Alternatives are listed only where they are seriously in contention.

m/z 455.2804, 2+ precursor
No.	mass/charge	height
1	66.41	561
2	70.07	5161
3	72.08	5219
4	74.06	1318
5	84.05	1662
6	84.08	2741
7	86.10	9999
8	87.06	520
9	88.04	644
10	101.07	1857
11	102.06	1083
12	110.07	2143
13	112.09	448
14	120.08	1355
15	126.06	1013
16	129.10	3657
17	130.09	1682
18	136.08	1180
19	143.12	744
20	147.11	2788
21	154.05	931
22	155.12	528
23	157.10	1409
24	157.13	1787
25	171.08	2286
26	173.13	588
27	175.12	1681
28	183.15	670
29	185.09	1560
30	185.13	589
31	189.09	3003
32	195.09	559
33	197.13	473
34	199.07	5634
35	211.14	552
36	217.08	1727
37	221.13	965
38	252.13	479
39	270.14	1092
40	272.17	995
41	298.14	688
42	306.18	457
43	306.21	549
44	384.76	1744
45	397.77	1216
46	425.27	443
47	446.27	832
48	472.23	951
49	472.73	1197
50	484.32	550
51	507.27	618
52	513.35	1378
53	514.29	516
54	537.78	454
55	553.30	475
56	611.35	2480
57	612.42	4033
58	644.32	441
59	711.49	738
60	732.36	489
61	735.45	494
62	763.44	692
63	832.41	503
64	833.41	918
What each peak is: 147.11: y1 +K, 513.35: y4 +RPL, 612.42: y5 +V, 711.49: y6 +V, 384.76: y7++ +G, 199.07: b2 +[Delta:H(2)C(2)]-DG, 298.14: b3 +V, 553.30: b5 +VR, 763.44: b7 +PL, 129.10: y1-H2O, 130.09: y1-NH3, 171.08: a2, 270.14: a3, 735.45: a7, 446.27: precursor-H2O++, 157.10: int GV, 183.15: int PL-CO, 211.14: int PL, 70.07: Imm-P, 72.08: Imm-V, 84.08: Imm-K-NH3, 86.10: Imm-L/I, 88.04: Imm-D, 112.09: Imm-R-NH3
Matches:
* [Delta:H(2)C(2)]-DGVVRPLK [0.80]
Neutral mass: 908.546 Da

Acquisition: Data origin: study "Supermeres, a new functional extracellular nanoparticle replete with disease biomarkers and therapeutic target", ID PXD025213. Origin (species): Homo sapiens. The digesting enzyme was trypsin. Tandem mass spectra were obtained on Q Exactive Plus by means of HCD fragmentation.